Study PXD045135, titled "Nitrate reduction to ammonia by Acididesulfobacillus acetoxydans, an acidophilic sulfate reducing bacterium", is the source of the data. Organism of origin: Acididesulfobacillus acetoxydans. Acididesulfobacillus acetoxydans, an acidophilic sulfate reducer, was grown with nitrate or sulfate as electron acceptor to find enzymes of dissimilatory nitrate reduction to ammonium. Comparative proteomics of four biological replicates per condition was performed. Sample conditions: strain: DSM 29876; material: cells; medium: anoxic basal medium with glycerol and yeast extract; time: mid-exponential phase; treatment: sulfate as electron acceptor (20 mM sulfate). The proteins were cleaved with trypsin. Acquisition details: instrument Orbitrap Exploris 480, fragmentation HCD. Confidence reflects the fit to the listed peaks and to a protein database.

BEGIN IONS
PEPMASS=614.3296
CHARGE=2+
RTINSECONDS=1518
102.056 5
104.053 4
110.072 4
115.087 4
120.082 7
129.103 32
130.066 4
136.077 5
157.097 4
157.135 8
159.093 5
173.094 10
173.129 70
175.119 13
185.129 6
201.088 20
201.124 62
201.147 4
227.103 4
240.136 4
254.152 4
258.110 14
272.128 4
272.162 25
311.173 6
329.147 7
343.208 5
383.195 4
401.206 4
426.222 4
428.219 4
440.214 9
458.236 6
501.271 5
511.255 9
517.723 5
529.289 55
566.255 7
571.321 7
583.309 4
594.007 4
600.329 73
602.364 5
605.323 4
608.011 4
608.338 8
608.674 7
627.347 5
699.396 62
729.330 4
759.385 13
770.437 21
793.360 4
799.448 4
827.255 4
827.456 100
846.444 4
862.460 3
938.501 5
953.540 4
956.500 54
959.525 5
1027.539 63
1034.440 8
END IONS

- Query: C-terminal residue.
  Residue: arginine (R).

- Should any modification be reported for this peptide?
  Negative.

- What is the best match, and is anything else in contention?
  SLAEGAVAPWAR
Estimated confidence: 99%

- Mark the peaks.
  102.056 -> imm. E | 157.135 -> internal LA-CO | 159.093 -> imm. W | 173.094 -> internal AE-CO | 173.129 -> a2+ | 175.119 -> y1+ | 185.129 -> internal LA | 201.088 -> internal AE | 201.124 -> b2+ | 254.152 -> b3-H2O+ | 258.110 -> internal AEG | 272.162 -> b3+ | 329.147 -> internal AEGA | 383.195 -> b4-H2O+ | 401.206 -> b4+ | 440.214 -> b5-H2O+ | 511.255 -> b6-H2O+ | 529.289 -> y4+ | 600.329 -> y5+ | 605.323 -> prec-H2O++ | 699.396 -> y6+ | 770.437 -> y7+ | 827.456 -> y8+ | 956.500 -> y9+ | 1027.539 -> y10+
Likely co-fragmented peptide: IHDTEHWDPPATGAGIGMIDAPR, 4+, precursor 615.05. Ions: 343.208 -> y3+ | 458.236 -> y4+ | 571.321 -> y5+ | 759.385 -> y7+ | 1034.440 -> b8+